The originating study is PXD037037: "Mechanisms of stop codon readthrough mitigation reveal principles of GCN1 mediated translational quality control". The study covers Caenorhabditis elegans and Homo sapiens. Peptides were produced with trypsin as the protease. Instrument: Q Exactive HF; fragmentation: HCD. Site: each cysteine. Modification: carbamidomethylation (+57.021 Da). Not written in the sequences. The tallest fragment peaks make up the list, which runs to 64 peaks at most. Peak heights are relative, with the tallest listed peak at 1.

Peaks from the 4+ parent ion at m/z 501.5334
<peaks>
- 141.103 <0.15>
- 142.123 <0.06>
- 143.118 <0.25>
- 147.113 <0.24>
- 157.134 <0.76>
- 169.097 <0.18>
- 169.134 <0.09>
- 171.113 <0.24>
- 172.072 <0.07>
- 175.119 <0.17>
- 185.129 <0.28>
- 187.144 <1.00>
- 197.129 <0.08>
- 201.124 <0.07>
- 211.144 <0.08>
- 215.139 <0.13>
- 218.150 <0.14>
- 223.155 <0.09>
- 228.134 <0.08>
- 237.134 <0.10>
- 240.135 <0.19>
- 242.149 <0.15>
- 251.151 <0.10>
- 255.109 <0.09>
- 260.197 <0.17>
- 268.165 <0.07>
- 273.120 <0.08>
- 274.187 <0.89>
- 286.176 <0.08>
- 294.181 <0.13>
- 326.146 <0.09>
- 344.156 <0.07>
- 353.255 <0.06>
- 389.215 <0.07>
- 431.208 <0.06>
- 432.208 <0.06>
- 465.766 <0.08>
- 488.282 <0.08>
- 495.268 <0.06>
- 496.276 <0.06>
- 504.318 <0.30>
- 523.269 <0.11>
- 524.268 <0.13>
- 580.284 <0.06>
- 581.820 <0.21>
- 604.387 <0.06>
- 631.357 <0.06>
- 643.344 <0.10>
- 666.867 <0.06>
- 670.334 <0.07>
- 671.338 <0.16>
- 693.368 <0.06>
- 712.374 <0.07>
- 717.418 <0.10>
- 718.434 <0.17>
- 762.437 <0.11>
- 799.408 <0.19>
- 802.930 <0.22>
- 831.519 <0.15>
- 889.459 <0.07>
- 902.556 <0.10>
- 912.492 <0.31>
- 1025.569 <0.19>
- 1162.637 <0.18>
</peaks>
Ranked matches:
* ALTIGNTAVHLLSSHVDVR: 99%
Elemental formula: C87H147N27O27; Matched intensity: 41%; Cleavages seen: 14 of 18; Protein's organism: Caenorhabditis elegans; Order taken from the database: A1-L2, G5-T7, S14-H15
Fragment assignments:
274.187 → y2+
157.134 → a2+
912.492 → y8+
185.129 → b2+
802.930 → y15++
581.820 → y10++
799.408 → y7+
1025.569 → y9+
1162.637 → y10+
175.119 → y1+
255.109 → internal GNT-H2O
273.120 → internal GNT
488.282 → y4+
286.176 → b3+
344.156 → internal GNTA
268.165 → b3-H2O+
389.215 → y3+
712.374 → y6+
666.867 → y12++
631.357 → y11++